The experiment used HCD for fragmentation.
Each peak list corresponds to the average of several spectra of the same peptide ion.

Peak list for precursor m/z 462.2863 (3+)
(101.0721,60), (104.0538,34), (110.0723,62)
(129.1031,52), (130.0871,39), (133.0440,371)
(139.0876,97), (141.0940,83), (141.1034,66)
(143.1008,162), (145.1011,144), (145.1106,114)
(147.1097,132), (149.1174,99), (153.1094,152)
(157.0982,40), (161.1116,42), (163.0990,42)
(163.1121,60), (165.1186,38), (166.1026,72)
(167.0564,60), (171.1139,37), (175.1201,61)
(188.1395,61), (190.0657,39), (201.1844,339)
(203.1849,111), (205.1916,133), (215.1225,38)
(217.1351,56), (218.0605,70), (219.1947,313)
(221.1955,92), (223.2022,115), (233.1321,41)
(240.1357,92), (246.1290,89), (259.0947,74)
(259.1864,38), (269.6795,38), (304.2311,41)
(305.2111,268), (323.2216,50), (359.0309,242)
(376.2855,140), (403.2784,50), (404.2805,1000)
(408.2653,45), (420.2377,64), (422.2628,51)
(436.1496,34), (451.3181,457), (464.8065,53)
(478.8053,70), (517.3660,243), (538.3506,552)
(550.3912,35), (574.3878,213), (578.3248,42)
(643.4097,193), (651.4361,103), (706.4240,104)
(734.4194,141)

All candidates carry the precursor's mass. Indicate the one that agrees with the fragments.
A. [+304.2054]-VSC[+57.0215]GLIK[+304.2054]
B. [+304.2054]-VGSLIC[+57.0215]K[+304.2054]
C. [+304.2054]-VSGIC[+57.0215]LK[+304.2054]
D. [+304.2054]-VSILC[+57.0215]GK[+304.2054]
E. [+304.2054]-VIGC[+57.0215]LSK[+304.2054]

Choice E ([+304.2054]-VIGC[+57.0215]LSK[+304.2054]). b and y ions matched: 2 for A, 2 for B, 2 for C, 2 for D and 8 for E.

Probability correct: 0.99
Identified fragments: b1 at 404.2805, y2 at 538.3506, y1 at 451.3181, imm(C(cam)) at 133.0440, intact tag at 305.2111, b2 at 517.3660, b3 at 574.3878, b4 at 734.4194, a1 at 376.2855, a4 at 706.4240, y3 at 651.4361, y2²⁺ at 269.6795